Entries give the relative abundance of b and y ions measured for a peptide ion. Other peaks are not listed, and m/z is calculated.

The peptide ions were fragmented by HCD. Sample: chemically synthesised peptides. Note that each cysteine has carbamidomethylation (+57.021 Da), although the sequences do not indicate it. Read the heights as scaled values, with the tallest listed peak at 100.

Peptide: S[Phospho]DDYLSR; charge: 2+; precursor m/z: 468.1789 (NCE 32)
175.119	30	y1
262.151	46	y2
269.653	1	y4++
375.235	72	y3
398.060	3	b3
538.298	100	y4
653.325	30	y5
768.352	8	y6

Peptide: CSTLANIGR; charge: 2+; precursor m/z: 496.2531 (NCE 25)
175.119	3	y1
232.140	18	y2
248.070	46	b2
322.198	2	y6++
345.224	10	y3
349.118	28	b3
372.722	2	y7++
459.267	41	y4
462.202	7	b4
530.305	100	y5
533.239	3	b5
643.389	55	y6
647.282	2	b6
744.436	87	y7
760.366	2	b7
831.468	21	y8

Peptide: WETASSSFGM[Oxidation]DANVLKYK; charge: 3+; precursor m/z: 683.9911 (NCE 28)
147.113	15	y1
310.176	26	y2
316.129	43	b2
417.177	8	b3
418.255	5	y7++
438.271	16	y3
549.287	7	y9++
551.355	15	y4
577.797	14	y10++
650.424	6	y5
651.332	17	y11++
694.848	19	y12++
738.364	21	y13++
749.310	2	b7
764.466	12	y6
781.880	36	y14++
817.398	27	y15++
835.504	8	y7
867.922	100	y16++
932.443	29	y17++
950.531	12	y8
1097.566	6	y9
1154.587	16	y10
1301.656	6	y11
1388.688	5	y12

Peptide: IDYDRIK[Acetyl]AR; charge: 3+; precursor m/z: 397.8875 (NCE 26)
175.119	2	y1
229.118	2	b2
343.227	8	y5++
400.741	3	y6++
416.262	1	y3
473.753	1	b7++
482.272	48	y7++
529.346	2	y4
539.786	100	y8++

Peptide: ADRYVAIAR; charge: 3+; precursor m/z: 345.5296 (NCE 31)
172.090	4	b3++
175.119	77	y1
246.156	88	y2
343.172	72	b3
359.240	86	y3
424.759	12	y7++
430.277	100	y4
482.272	14	y8++
506.236	31	b4
529.346	6	y5
605.304	29	b5
676.341	13	b6
692.409	7	y6

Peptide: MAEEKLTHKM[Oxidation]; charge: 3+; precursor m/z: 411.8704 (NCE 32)
166.053	82	y1
203.085	27	b2
294.148	100	y2
332.127	6	b3
387.221	20	y6++
431.207	60	y3
451.742	34	y7++
516.263	17	y8++
532.255	74	y4
551.782	86	y9++
645.339	58	y5
773.434	40	y6
902.476	23	y7

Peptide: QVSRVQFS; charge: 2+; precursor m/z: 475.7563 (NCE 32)
106.050	18	y1
228.134	10	b2
253.118	24	y2
349.701	2	b6++
381.177	1	y3
423.235	7	b7++
471.267	12	b4
570.336	32	b5
636.346	7	y5
698.394	21	b6
723.378	100	y6
822.447	15	y7
845.463	2	b7

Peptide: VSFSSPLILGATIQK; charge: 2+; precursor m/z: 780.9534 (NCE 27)
147.113	3	y1
187.108	9	b2
275.171	5	y2
334.176	4	b3
388.255	3	y3
421.208	6	b4
489.303	9	y4
508.240	5	b5
527.337	16	y10++
560.340	4	y5
570.853	5	y11++
617.362	35	y6
687.903	4	y13++
718.377	2	b7
730.446	36	y7
831.461	3	b8
843.530	15	y8
944.545	2	b9
956.614	6	y9
1053.667	100	y10
1140.699	24	y11
1227.731	22	y12
1374.799	6	y13
1461.831	2	y14

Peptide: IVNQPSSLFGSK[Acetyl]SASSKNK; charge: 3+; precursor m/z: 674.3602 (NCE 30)
147.113	11	y1
213.160	21	b2
261.156	7	y2
327.203	11	b3
455.261	4	b4
476.283	2	y4
518.275	4	y10++
563.315	3	y5
591.809	7	y11++
634.352	3	y6
639.346	2	b6
648.351	2	y12++
691.867	6	y13++
721.384	11	y7
735.383	4	y14++
783.910	100	y15++
891.489	4	y8
904.961	26	y17++
954.495	9	y18++
1035.543	18	y10
1182.611	8	y11

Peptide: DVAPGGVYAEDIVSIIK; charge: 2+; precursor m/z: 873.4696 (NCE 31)
147.113	14	y1
215.103	56	b2
260.197	16	y2
286.140	9	b3
373.281	5	y3
383.193	1	b4
440.214	1	b5
460.313	25	y4
497.235	3	b6
559.381	13	y5
575.821	2	y10++
596.304	3	b7
672.465	12	y6
682.377	2	y13++
730.903	100	y14++
766.422	15	y15++
787.492	14	y7
916.535	26	y8
987.572	47	y9
1150.635	91	y10
1249.704	10	y11
1306.725	14	y12
1363.747	29	y13
1460.800	36	y14
1531.837	3	y15